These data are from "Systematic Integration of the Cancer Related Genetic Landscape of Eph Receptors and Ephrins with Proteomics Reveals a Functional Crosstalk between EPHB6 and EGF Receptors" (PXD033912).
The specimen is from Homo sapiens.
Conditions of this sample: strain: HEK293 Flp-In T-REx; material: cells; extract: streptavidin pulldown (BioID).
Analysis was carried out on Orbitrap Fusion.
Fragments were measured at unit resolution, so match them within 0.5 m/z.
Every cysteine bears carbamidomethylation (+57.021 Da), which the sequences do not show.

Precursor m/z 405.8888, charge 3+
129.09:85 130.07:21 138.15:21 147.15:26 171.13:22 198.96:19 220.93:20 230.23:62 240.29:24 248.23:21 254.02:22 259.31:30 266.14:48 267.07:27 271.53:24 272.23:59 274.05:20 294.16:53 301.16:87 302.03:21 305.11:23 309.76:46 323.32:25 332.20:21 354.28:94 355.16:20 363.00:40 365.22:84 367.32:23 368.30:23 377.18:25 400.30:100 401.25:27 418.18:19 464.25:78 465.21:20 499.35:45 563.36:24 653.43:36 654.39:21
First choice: HKTTGQVVAM[Oxidation]K
Match confidence: confident
Modifications: oxidation on M10; Elemental formula: C51H90N16O16S; Precursor error: +0.4 ppm; Cleavages seen: 7 of 10; Protein's organism: Homo sapiens; Neutral mass: 1214.645 Da; Residues the ladder does not order: H1-K2, T4-Q6
Annotated peaks: [(400.30, "parent-H2O+++"), (129.09, "y1-H2O"), (365.22, "y3"), (464.25, "y4"), (294.16, "y2"), (266.14, "b2"), (653.43, "b6"), (147.15, "y1"), (563.36, "y5"), (367.32, "b3"), (248.23, "b2-H2O"), (465.21, "y4 isotope")]